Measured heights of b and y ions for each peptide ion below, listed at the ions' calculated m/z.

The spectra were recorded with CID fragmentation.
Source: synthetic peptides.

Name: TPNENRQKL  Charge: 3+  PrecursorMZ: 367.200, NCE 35
132.1019	10	y1
199.1077	50	b2
329.7034	200	y5++
394.2247	50	y6++
442.1932	70	b4
451.2462	480	y7++
484.7491	70	b8++
499.7725	999	y8++

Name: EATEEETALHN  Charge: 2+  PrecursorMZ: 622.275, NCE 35
201.0870	30	b2
270.1197	430	y2
302.1347	40	b3
342.6692	60	y6++
383.2037	410	y3
407.1905	20	y7++
431.1772	80	b4
454.2408	719	y4
471.7118	60	y8++
522.2357	330	y9++
555.2885	999	y5
556.2487	539	b10++
557.7542	90	y10++
560.2198	200	b5
684.3311	909	y6
689.2625	100	b6
790.3101	120	b7
813.3737	899	y7
861.3472	100	b8
942.4163	240	y8
974.4313	180	b9
1043.4640	250	y9
1111.4902	160	b10
1114.5011	20	y10

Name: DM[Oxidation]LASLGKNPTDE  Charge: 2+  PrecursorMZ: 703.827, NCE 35
263.0874	190	y2
364.1351	30	y3
376.1537	170	b3
447.1908	230	b4
461.1878	569	y4
473.7368	20	b9++
480.7353	20	y9++
516.2538	90	y10++
522.2631	40	b10++
534.2228	100	b5
572.7958	140	y11++
575.2308	320	y5
630.3005	669	b12++
646.3135	70	y12++
647.3069	390	b6
760.3472	999	y7
832.4233	260	b8
873.4312	260	y8
946.4662	719	b9
960.4633	500	y9
1031.5004	170	y10
1043.5190	20	b10
1144.5667	280	b11
1259.5936	20	b12

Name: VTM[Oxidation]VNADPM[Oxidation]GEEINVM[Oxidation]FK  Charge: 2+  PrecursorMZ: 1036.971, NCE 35
348.1588	40	b3
441.2166	180	y3
447.2272	60	b4
540.2850	70	y4
541.7630	10	y9++
561.2701	50	b5
615.2807	60	y10++
632.3073	110	b6
654.3279	200	y5
663.8071	10	y11++
747.3342	360	b7
767.4120	80	y6
863.3948	30	y15++
896.4546	130	y7
936.9125	110	y16++
987.4363	20	y17++
991.4223	50	b9
1025.4972	20	y8
1082.5187	80	y9
1177.4863	80	b11
1229.5541	20	y10
1306.5289	60	b12
1326.6068	999	y11
1419.6130	110	b13
1441.6338	300	y12
1512.6709	150	y13
1533.6560	40	b14
1626.7139	160	y14
1632.7244	130	b15
1725.7822	30	y15
1779.7598	40	b16

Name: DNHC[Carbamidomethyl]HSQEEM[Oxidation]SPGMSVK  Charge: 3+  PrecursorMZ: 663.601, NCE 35
230.0771	20	b2
246.1812	20	y2
261.1412	10	y5++
309.6676	30	y6++
332.6165	30	b5++
333.2133	80	y3
353.1836	20	y7++
367.1360	80	b3
376.1325	40	b6++
426.7013	30	y8++
440.1617	130	b7++
464.2537	20	y4
491.2226	40	y9++
504.6830	270	b8++
521.2752	60	y5
527.1667	50	b4
555.7439	70	y10++
569.2043	370	b9++
618.3279	450	y6
619.7732	370	y11++
642.7220	999	b10++
686.2380	130	b11++
705.3600	340	y7
731.8187	60	y13++
734.7645	30	b12++
751.2576	70	b6
763.2751	80	b13++
811.8340	190	y14++
828.7954	40	b14++
852.3954	280	y8
872.3114	100	b15++
879.3162	70	b7
880.3635	230	y15++
921.8456	80	b16++
937.3849	10	y16++
981.4380	150	y9
1008.3588	60	b8
1110.4806	110	y10
1137.4014	30	b9
1325.5712	10	y12

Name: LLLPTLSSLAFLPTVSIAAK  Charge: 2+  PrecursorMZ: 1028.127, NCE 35
489.3031	60	y5
538.3599	20	b5
588.3715	10	y6
651.4440	80	b6
702.9085	10	y14++
738.4760	30	b7
786.4720	999	y8
825.5081	80	b8
858.5007	659	y17++
899.5560	619	y9
915.0428	220	y18++
938.5921	170	b9
1009.6292	230	b10
1046.6245	829	y10
1117.6616	909	y11
1156.6976	380	b11
1230.7456	200	y12
1269.7817	390	b12
1317.7777	230	y13
1404.8097	380	y14
1517.8938	40	y15
1566.9506	50	b15
1618.9414	10	y16
1653.9825	10	b16
1715.9941	100	y17
1767.0667	20	b17
1838.1038	20	b18

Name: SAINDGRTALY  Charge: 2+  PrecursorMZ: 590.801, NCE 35
182.0812	160	y1
272.1605	20	b3
295.1652	270	y2
366.2024	10	y3
386.2034	290	b4
408.2039	10	b8++
443.7225	310	b9++
455.2249	20	y8++
467.2500	70	y4
500.2645	839	b10++
501.2303	360	b5
547.2855	10	y10++
558.2518	30	b6
623.3511	40	y5
680.3726	230	y6
714.3529	110	b7
795.3995	999	y7
815.4006	50	b8
886.4377	659	b9
909.4424	170	y8
999.5218	509	b10

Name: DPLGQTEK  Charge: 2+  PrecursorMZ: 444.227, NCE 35
147.1128	40	y1
213.0870	100	b2
276.1554	30	y2
326.1711	310	b3
338.1872	210	y6++
377.2031	90	y3
383.1925	60	b4
386.7136	230	y7++
505.2617	70	y4
511.2511	50	b5
562.2831	999	y5
612.2988	50	b6
675.3672	310	y6
741.3414	110	b7

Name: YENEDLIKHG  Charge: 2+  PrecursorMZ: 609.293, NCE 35
213.0982	480	y2
293.1132	420	b2
341.1932	320	y3
406.2191	50	y7++
407.1561	130	b3
454.2773	310	y4
463.2405	999	y8++
503.2480	60	b8++
527.7618	270	y9++
536.1987	180	b4
567.3613	310	y5
571.7775	150	b9++
651.2256	160	b5
682.3882	450	y6
764.3098	150	b6
811.4308	200	y7
877.3938	180	b7
925.4738	809	y8
1005.4888	40	b8
1054.5164	60	y9

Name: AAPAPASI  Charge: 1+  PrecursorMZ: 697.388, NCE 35
311.1714	20	b4
387.2238	440	y4
479.2613	60	b6
555.3137	999	y6
566.2933	110	b7

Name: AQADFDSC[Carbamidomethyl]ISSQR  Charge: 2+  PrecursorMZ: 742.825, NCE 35
271.1401	100	b3
303.1775	80	y2
386.1670	120	b4
390.2096	360	y3
477.2416	999	y4
533.2354	160	b5
550.2455	50	y9++
590.3256	240	y5
607.7590	20	y10++
643.2775	230	y11++
648.2624	260	b6
707.3068	90	y12++
735.2944	40	b7
750.3563	250	y6
837.3883	589	y7
895.3251	110	b8
952.4153	659	y8
1008.4091	430	b9
1095.4412	180	b10
1099.4836	410	y9
1182.4731	50	b11
1214.5106	400	y10
1285.5477	629	y11
1310.5317	60	b12

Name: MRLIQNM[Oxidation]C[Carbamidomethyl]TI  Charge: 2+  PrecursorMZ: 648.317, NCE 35
233.1496	59	y2
288.1489	176	b2
393.1802	176	y3
401.2329	118	b3
452.2306	176	b7++
514.3170	940	b4
532.2459	118	b8++
540.2156	118	y4
582.7698	999	b9++
642.3755	353	b5
756.4185	235	b6
782.3171	411	y6
903.4539	411	b7
1008.4853	176	y8
1063.4845	176	b8